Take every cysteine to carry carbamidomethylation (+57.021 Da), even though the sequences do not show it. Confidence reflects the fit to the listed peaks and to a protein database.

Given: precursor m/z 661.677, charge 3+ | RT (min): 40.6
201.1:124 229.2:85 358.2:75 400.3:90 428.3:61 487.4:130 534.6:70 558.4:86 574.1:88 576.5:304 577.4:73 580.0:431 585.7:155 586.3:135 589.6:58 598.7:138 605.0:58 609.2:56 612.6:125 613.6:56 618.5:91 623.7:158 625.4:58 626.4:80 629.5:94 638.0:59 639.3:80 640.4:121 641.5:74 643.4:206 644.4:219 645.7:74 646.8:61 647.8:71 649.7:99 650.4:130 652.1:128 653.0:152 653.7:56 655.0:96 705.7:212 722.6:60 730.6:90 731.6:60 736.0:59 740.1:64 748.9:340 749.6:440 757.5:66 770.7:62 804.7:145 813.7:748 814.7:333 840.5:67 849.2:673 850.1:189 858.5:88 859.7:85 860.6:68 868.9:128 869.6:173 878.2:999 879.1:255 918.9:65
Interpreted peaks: [(400.3, "y3"), (487.4, "y4"), (585.7, "b11 2+"), (605.0, "y12 2+"), (629.5, "b12 2+"), (640.4, "y13 2+"), (748.9, "b15 2+"), (770.7, "y15 2+"), (813.7, "y8"), (814.7, "y8 13C")]
Proposed peptide: EPGCLFAVPAQSAAPSRPK
Match confidence: likely
Measured neutral mass: 1982.009 Da

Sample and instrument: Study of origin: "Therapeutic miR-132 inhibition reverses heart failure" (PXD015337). Origin (species): Rattus norvegicus. Proteolysis was carried out with trypsin. These spectra were measured on Orbitrap Fusion Lumos. Expect fragment mass errors of up to 0.5 m/z.